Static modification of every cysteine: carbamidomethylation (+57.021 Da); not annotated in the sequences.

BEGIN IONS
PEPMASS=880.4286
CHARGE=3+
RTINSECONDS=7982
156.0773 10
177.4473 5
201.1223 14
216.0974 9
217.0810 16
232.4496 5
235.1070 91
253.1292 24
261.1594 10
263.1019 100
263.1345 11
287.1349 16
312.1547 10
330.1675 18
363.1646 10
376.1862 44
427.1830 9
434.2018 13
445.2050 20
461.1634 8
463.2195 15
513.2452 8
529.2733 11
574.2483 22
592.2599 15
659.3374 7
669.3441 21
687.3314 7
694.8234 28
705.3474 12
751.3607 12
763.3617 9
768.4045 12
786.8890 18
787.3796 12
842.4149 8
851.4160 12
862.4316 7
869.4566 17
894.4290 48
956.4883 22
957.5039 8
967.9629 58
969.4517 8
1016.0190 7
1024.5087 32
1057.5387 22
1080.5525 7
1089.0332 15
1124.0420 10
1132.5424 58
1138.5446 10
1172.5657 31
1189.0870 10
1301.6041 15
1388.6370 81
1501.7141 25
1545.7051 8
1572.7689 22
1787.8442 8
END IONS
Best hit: DFLSEIFSQAISEDTSTVRPYPH (confidence 0.99)
Mods: none
Molecular formula: C118H175N29O40
Precursor mass error: +3.4 ppm
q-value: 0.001
Measured neutral mass: 2638.264 Da
Termini: one end was not made by the enzyme
Order not fixed by the main ion series: D1-F2, S8-Q9, P20-Y21
Annotation:
156.0773  y1
201.1223  int. LS
216.0974  int. SQ
217.0810  int. SE
235.1070  a2
253.1292  y2
261.1594  int. FL
263.1019  b2
287.1349  int. SQA
312.1547  int. LSE-H2O
330.1675  int. LSE
363.1646  int. FSQ
376.1862  b3
434.2018  int. FSQA
445.2050  b4-H2O
463.2195  b4
513.2452  y4
529.2733  y9^2
574.2483  b5-H2O
592.2599  b5
669.3441  y5
687.3314  b6-H2O
694.8234  y12^2
705.3474  b6
751.3607  y13^2
768.4045  y6
786.8890  y14^2
842.4149  y15-NH3^2
869.4566  y7
894.4290  y16^2
956.4883  y8
967.9629  y17^2
1024.5087  y18^2
1057.5387  y9
1089.0332  y19^2
1124.0420  y20-NH3^2
1132.5424  y20^2
1138.5446  b10
1172.5657  y10
1189.0870  y21^2
1301.6041  y11
1388.6370  y12
1501.7141  y13
1572.7689  y14
1787.8442  y16

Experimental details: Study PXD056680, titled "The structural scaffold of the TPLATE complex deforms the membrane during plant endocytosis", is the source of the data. The biological material was derived from Arabidopsis thaliana. Purified TPLATE complex crosslinked with DSSO in solution, reduced, alkylated, Trypsin/LysC digested; nanoLC on 50 cm μPAC C18 column, Orbitrap Fusion Lumos data-dependent acquisition with stepped HCD. The proteins had been digested by trypsin.